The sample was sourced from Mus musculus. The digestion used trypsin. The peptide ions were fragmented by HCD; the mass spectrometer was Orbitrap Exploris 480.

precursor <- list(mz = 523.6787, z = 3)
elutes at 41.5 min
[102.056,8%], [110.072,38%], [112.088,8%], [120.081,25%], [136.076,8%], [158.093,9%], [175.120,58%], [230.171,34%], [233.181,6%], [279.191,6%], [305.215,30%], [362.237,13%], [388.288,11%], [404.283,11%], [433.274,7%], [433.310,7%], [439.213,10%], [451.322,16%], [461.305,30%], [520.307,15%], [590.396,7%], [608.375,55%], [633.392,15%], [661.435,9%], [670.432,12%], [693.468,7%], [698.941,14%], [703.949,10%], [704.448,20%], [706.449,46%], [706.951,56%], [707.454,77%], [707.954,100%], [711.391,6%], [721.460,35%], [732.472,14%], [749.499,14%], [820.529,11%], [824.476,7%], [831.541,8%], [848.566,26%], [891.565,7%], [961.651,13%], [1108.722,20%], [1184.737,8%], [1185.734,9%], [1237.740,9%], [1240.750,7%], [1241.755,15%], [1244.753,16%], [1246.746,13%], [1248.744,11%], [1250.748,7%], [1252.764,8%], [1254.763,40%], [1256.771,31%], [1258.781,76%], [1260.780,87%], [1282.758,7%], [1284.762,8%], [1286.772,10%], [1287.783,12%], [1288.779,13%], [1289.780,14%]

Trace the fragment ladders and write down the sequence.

At charge 3+, a precursor m/z of 523.6787 gives a neutral mass of 1568.014 Da.

y ladder (C-terminus first), start = water + proton (19.018):
y1 175.120: +156.102 = R
y? 749.499: +574.379 = a gap, left open
y? 848.566: +99.067 = V
y? 961.651: +113.085 = L/I
y? 1108.722: +147.071 = F
Interval from the last y ion to the full peptide (MH+): 460.30 = a gap (could be R, or G + V, after taking off the terminal +304.21, in either order)

The b ions, taken from the N-terminus, build up from a proton (1.007):
b1 362.237: +361.230 = G with the terminal +304.21
b2 461.305: +99.068 = V
b3 608.375: +147.070 = F
b4 721.460: +113.085 = L/I
b5 820.529: +99.069 = V
b6 891.565: +71.036 = A
Interval from the last b ion to the full peptide (MH+ less H2O): 659.45 = a gap, left open

Given the precursor mass, the b ion at 891.565 and the y ion at 175.120 break bonds that are 503.34 apart: a gap (could be A + K(+304.21), in either order)

Combined: [+304.2071]-GVFLVA[503.34]R. These steps give only the mass of each gap. I and L are not distinguished.

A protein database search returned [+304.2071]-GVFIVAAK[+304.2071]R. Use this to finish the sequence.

The gap of 503.34 is AK[+304.2071], calculated 503.339.
Total: 1568.006 Da calculated, 1568.014 Da from the precursor.

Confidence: 99%
Peak assignments: y1 (175.120) | b3 (608.375) | b4 (721.460) | b2 (461.305) | tag ion (305.215) | y5 (848.566) | imm. F (120.081) | y7 (1108.722) | y4 (749.499) | y4-NH3 (732.472) | b1 (362.237) | y6 (961.651) | b5 (820.529) | y3-NH3 (661.435) | y1-NH3 (158.093) | imm. R-NH3 (112.088) | y5-NH3 (831.541) | b6 (891.565) | y2-NH3 (590.396) | a2 (433.310) | a4 (693.468)